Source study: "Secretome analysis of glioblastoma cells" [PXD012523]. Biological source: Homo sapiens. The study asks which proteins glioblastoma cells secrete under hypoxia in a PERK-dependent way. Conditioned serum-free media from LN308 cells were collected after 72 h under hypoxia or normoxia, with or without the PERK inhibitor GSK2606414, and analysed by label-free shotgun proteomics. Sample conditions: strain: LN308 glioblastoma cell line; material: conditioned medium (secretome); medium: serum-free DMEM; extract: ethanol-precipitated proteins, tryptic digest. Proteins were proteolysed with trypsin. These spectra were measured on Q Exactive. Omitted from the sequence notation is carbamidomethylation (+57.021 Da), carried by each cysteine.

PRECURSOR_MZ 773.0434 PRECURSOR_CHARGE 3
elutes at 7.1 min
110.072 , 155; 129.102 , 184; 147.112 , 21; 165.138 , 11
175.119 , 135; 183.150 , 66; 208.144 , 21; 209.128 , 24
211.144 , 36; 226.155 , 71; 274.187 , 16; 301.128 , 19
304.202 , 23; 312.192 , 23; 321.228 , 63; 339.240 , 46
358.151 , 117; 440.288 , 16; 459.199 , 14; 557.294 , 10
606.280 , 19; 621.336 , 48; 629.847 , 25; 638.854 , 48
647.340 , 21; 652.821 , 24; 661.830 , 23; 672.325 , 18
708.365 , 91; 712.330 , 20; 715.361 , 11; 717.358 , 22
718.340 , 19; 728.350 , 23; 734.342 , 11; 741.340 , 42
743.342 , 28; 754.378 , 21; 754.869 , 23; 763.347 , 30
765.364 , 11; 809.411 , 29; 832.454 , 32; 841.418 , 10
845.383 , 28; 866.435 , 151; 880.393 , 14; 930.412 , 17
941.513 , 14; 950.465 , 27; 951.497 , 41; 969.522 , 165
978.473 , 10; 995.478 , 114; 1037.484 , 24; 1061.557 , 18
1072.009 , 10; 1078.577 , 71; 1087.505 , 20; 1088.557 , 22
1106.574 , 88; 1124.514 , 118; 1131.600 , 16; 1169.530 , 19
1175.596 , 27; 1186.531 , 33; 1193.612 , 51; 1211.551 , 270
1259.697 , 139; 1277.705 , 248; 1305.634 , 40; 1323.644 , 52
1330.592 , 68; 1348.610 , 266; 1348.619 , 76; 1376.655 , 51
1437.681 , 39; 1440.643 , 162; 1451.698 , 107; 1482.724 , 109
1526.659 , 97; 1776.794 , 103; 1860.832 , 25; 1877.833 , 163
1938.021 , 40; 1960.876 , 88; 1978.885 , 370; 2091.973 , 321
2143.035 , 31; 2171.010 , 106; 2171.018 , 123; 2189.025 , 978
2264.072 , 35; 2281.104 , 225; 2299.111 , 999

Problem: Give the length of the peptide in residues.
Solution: Its length is 22 residues.

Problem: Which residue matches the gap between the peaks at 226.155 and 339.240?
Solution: A gap of 113.085 fits leucine or isoleucine (L/I), residue mass 113.084.

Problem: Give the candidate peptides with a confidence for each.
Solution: KPLTTSGFHHSEEGTSSSGSKR, probability 99%

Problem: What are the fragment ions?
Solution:
  110.072 imm H
  175.119 y1
  183.150 internal-PL-CO
  208.144 b2-H2O
  209.128 b2-NH3
  211.144 internal-PL
  226.155 b2
  312.192 internal-PLT
  321.228 b3-H2O
  339.240 b3
  440.288 b4
  557.294 internal-PLTTSG
  606.280 y12++
  621.336 y6
  652.821 b12-H2O++
  661.830 b12++
  708.365 y7
  743.342 y14++
  754.869 b14++
  809.411 y8
  832.454 b8
  845.383 y16++
  866.435 y9
  880.393 y17-NH3++
  930.412 y18-H2O++
  951.497 b9-H2O
  969.522 b9
  995.478 y10
  1037.484 y20-H2O++
  1072.009 b21++
  1078.577 a10
  1088.557 b10-H2O
  1106.574 b10
  1124.514 y11
  1175.596 b11-H2O
  1193.612 b11
  1211.551 y12
  1305.634 b12-NH3
  1330.592 y13-H2O
  1348.610 y13
  1451.698 b13
  1776.794 y17
  1877.833 y18
  1960.876 y19-H2O
  1978.885 y19
  2091.973 y20
  2171.010 y21-H2O
  2189.025 y21

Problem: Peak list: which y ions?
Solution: y1, y6, y7, y8, y9, y10, y11, y12, y13, y14, y16, y17, y18, y19, y20 and y21.

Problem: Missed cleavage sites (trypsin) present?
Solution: Total missed: 1 (after K21).